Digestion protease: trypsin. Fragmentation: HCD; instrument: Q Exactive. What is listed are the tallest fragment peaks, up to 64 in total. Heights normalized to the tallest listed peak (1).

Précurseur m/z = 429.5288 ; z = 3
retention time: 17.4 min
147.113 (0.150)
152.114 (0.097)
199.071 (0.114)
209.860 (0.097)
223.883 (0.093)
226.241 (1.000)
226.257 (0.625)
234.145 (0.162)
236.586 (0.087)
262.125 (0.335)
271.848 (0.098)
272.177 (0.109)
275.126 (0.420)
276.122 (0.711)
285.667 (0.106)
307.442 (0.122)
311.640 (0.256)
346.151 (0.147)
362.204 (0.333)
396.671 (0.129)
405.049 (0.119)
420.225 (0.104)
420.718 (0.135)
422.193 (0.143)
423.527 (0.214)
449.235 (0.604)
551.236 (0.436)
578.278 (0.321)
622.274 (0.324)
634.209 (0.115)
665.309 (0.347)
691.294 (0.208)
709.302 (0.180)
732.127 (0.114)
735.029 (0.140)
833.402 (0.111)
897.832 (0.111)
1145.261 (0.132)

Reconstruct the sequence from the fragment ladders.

The neutral mass is 1285.565 Da for the 3+ precursor at m/z 429.5288.

We read the y series from the C-terminus, starting from water plus a proton (19.018):
y1 147.113: +128.095 = K
y2 234.145: +87.032 = S
y 362.204: +128.059 = a mass that would fit Q, or A + G
y 449.235: +87.031 = S
y 578.278: +129.043 = E
y 665.309: +87.031 = S
Mass difference, last y ion to MH+: 621.26 = an unresolved gap

Here is the b series, read from the N-terminus and starting from a proton (1.007):
b2 275.126: +274.119 = a gap consistent with H + H
b3 422.193: +147.067 = F
b4 551.236: +129.043 = E
b5 622.274: +71.038 = A
b6 709.302: +87.028 = S

Reading, N- to C-terminus: {274.119}FEASES{128.059}SK (unresolved stretches are given as masses).

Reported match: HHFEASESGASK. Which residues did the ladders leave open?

The gap of 274.119 is HH, calculated 274.118.
The gap of 128.059 is GA, calculated 128.059.
Whole peptide: calculated 1285.569 Da, measured 1285.565.

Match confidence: confident
Ions assigned:
| m/z | ion |
|---|---|
| 276.122 | b4^2 |
| 449.235 | y5 |
| 551.236 | b4 |
| 275.126 | b2 |
| 665.309 | y7 |
| 362.204 | y4 |
| 622.274 | b5 |
| 578.278 | y6 |
| 311.640 | b5^2 |
| 423.527 | prec-18^3 |
| 691.294 | b6-18 |
| 709.302 | b6 |
| 234.145 | y2 |
| 147.113 | y1 |
| 346.151 | b6-18^2 |
| 422.193 | b3 |